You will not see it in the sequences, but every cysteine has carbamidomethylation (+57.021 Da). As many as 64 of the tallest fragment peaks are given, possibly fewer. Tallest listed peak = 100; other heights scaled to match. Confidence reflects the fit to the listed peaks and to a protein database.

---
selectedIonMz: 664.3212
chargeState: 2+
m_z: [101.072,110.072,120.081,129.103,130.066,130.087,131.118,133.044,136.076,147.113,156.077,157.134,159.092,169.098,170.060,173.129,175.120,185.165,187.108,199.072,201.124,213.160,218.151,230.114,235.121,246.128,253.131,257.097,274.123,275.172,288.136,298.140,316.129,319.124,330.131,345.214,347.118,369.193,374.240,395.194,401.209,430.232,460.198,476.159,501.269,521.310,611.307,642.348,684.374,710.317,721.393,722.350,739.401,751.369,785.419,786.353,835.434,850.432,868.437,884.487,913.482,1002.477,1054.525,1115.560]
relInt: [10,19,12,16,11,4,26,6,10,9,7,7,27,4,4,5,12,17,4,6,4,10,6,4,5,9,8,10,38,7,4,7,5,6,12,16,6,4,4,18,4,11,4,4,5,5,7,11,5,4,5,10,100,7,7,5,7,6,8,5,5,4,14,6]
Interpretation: LCWEPPAEPTK, 99%
Modified residues: only the fixed ones
Formula: C60H90N14O18S
Share of listed intensity explained: 47%
Bond coverage: 6 of 10
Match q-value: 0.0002
Protein's organism: Streptomyces rimosus
Measured neutral mass: 1326.628 Da
Order taken from the database: L1-C2, P6-E8, P9-T10
Explained peaks: y1-H2O = 129.103, y1-NH3 = 130.087, Imm-C(cam) = 133.044, y1 = 147.113, Imm-W = 159.092, a2 = 246.128, b2 = 274.123, int PAE = 298.140, y3 = 345.214, int EPPA = 395.194, b3 = 460.198, int CWE = 476.159, y6 = 642.348, y7-H2O = 721.393, y7 = 739.401, y8-H2O = 850.432, y8 = 868.437, y9 = 1054.525

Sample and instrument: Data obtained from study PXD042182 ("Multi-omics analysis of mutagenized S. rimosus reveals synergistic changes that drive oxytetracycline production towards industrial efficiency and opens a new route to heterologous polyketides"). Organism(s): Streptomyces rimosus subsp. rimosus. The sample: material: cells. The protease here was trypsin. The mass spectrometer was Q Exactive HF. The software merged each recognised isotope cluster into one peak at charge 1.